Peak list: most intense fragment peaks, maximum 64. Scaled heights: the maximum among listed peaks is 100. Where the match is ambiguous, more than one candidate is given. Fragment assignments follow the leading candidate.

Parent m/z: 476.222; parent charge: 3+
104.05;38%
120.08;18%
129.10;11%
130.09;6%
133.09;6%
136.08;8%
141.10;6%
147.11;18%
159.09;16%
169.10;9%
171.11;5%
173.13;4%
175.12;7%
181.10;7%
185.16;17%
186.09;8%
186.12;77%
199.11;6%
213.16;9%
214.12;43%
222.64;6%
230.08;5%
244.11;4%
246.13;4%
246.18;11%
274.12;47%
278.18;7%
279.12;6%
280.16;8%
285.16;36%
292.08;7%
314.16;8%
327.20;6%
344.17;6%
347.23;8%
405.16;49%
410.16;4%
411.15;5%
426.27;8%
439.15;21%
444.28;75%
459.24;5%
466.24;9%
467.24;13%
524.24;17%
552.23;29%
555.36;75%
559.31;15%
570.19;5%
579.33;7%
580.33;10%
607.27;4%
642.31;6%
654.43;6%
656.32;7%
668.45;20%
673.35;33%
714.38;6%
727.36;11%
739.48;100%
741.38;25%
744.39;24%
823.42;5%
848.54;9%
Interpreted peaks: y1 +K (147.11), y2 +V (246.18), y3 +T (347.23), y4 +P (444.28), y4 2+ (222.64), y5 +D (559.31), y6 +N (673.35), y7 +A (744.39), b2 +IC(cam) (274.12), b3 +M (405.16), b4 +F (552.23), y1-H2O (129.10), y1-NH3 (130.09), y4-H2O (426.27), y6-NH3 (656.32), y7-NH3 (727.36), a2 (246.13), a4 (524.24), int C(cam)MF (439.15), int C(cam)MFM (570.19), M immonium (104.05), F immonium (120.08)
Call: IC(cam)MFMANDPTVK
Est. probability: 99%
Modifications: carbamidomethylation on C2; Theoretical neutral mass: 1425.6455 Da; Intensity explained: 42%; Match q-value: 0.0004; Residues whose order the peaks leave open: I1-C2

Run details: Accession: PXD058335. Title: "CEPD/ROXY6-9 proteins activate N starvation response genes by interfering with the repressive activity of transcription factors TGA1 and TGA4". The sample was prepared from Arabidopsis thaliana. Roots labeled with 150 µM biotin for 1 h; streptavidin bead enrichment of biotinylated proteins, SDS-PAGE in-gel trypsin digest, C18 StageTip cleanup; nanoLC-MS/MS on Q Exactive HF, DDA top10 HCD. Experimental condition: strain: Col-0; material: root; treatment: biotin 150 µM, 1 h; extract: streptavidin pull-down of biotinylated proteins. Cleavage enzyme: trypsin. Analysis was carried out on Q Exactive HF. Fragment m/z values are singly charged equivalents where a charge could be assigned, and as recorded otherwise.